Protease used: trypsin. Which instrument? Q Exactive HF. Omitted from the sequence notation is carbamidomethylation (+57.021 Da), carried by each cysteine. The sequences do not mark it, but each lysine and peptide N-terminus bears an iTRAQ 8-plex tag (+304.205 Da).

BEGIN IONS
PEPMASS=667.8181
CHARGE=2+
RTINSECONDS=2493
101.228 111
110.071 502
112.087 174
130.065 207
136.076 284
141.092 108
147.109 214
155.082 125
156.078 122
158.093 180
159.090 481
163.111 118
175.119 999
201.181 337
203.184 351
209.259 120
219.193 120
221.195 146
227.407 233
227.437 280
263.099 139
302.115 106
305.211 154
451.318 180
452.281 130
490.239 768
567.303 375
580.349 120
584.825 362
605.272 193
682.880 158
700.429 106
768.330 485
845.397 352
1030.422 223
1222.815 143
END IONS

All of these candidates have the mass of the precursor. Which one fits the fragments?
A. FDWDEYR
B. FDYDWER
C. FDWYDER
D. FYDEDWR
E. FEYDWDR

B - FDYDWER. How many b and y ions match? 4 for A, 7 for B, 4 for C, 3 for D and 2 for E.

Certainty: 98%
Fragment matches: 175.119 y1, 490.239 y3, 768.330 y5, 159.090 immonium W, 567.303 b2, 845.397 b4, 136.076 immonium Y, 605.272 y4, 158.093 y1-NH3, 112.087 immonium R-NH3, 305.211 intact tag, 452.281 b1, 302.115 int(DW)